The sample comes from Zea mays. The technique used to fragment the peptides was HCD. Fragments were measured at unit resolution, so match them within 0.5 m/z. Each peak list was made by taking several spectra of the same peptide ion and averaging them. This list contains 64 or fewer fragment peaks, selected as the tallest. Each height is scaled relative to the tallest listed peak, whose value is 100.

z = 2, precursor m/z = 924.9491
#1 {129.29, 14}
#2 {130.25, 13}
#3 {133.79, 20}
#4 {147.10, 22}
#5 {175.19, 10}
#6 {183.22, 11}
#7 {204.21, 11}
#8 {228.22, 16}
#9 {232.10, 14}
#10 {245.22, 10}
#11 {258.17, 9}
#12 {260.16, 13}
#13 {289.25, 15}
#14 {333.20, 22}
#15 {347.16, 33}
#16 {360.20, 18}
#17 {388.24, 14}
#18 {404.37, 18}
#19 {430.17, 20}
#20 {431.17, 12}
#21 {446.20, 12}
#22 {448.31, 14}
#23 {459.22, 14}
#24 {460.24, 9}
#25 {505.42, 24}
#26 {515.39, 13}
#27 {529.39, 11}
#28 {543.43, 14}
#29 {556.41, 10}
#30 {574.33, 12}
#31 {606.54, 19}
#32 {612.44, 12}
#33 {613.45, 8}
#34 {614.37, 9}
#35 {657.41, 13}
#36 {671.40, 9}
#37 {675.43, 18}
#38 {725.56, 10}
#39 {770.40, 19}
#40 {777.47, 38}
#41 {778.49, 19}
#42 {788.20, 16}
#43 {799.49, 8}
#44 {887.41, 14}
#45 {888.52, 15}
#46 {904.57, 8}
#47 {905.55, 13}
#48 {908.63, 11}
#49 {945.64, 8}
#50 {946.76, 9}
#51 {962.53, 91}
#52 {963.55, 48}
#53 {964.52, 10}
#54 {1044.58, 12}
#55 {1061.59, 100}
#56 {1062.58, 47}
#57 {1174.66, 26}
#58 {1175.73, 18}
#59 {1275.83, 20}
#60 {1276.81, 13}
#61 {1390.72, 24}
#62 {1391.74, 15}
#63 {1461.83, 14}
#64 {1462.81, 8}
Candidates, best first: {"GAVC(+57.02)ADTIVGQGNTTAWK": 0.99}
PTMs: carbamidomethylation on C4 | Molecular formula: C78H125N23O27S | Calculated monoisotopic mass: 1847.8836 Da | Cleavages seen: 14 of 17
Ions assigned:
#1 {129.29, 14} = b2 or y1-H2O
#2 {130.25, 13} = unassigned
#3 {133.79, 20} = unassigned
#4 {147.10, 22} = y1
#5 {175.19, 10} = unassigned
#6 {183.22, 11} = unassigned
#7 {204.21, 11} = unassigned
#8 {228.22, 16} = b3
#9 {232.10, 14} = unassigned
#10 {245.22, 10} = unassigned
#11 {258.17, 9} = unassigned
#12 {260.16, 13} = unassigned
#13 {289.25, 15} = unassigned
#14 {333.20, 22} = y2
#15 {347.16, 33} = unassigned
#16 {360.20, 18} = a4
#17 {388.24, 14} = b4
#18 {404.37, 18} = y3
#19 {430.17, 20} = unassigned
#20 {431.17, 12} = unassigned
#21 {446.20, 12} = unassigned
#22 {448.31, 14} = unassigned
#23 {459.22, 14} = b5
#24 {460.24, 9} = unassigned
#25 {505.42, 24} = y4
#26 {515.39, 13} = unassigned
#27 {529.39, 11} = unassigned
#28 {543.43, 14} = unassigned
#29 {556.41, 10} = b6-H2O
#30 {574.33, 12} = b6
#31 {606.54, 19} = y5
#32 {612.44, 12} = unassigned
#33 {613.45, 8} = unassigned
#34 {614.37, 9} = unassigned
#35 {657.41, 13} = b7-H2O
#36 {671.40, 9} = unassigned
#37 {675.43, 18} = b7
#38 {725.56, 10} = unassigned
#39 {770.40, 19} = b8-H2O
#40 {777.47, 38} = y7
#41 {778.49, 19} = y7 M+1
#42 {788.20, 16} = b8
#43 {799.49, 8} = unassigned
#44 {887.41, 14} = unassigned
#45 {888.52, 15} = y8-NH3
#46 {904.57, 8} = unassigned
#47 {905.55, 13} = y8
#48 {908.63, 11} = unassigned
#49 {945.64, 8} = unassigned
#50 {946.76, 9} = unassigned
#51 {962.53, 91} = y9
#52 {963.55, 48} = y9 M+1
#53 {964.52, 10} = unassigned
#54 {1044.58, 12} = y10-NH3 or a11
#55 {1061.59, 100} = y10
#56 {1062.58, 47} = y10 M+1
#57 {1174.66, 26} = y11
#58 {1175.73, 18} = y11 M+1
#59 {1275.83, 20} = y12
#60 {1276.81, 13} = y12 M+1
#61 {1390.72, 24} = y13
#62 {1391.74, 15} = y13 M+1
#63 {1461.83, 14} = y14
#64 {1462.81, 8} = y14 M+1